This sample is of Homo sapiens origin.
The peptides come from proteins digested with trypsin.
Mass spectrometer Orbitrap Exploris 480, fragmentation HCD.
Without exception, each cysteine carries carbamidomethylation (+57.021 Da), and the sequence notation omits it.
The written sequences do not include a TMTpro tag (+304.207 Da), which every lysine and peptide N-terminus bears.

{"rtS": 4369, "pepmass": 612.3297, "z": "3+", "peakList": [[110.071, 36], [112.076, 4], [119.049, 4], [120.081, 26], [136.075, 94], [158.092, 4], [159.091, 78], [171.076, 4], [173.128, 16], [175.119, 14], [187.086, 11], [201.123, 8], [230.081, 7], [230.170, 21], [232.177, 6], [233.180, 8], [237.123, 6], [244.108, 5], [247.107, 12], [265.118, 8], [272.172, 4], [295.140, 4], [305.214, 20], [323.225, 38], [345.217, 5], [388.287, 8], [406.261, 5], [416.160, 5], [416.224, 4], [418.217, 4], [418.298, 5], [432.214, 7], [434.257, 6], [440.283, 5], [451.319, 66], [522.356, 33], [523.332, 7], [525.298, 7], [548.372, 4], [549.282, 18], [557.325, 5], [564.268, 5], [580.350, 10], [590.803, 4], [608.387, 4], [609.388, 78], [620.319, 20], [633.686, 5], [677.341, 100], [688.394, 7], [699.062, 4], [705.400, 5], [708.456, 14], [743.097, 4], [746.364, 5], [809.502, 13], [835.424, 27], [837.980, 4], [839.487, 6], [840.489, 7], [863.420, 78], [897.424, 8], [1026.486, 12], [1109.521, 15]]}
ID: EDAGWYTVSAK 99%
Theoretical neutral mass: 1833.9758 Da; Error: -4.6 ppm; Protein match: Palladin (PALLD, Q8WX93); Position in protein: 1301-1311; Species: Homo sapiens
Peak annotations:
* 136.075 = Imm-Y
* 159.091 = Imm-W
* 173.128 = int. TV-28
* 201.123 = int. TV
* 237.123 = int. YT-28
* 244.108 = int. GW
* 247.107 = int. YT-18
* 265.118 = int. YT
* 305.214 = whole tag
* 406.261 = a_1
* 434.257 = b_1
* 451.319 = y_1
* 522.356 = y_2
* 549.282 = b_2
* 609.388 = y_3
* 620.319 = b_3
* 677.341 = b_4
* 708.456 = y_4
* 809.502 = y_5
* 835.424 = a_5
* 863.420 = b_5
* 1026.486 = b_6
* 1109.521 = b_7-18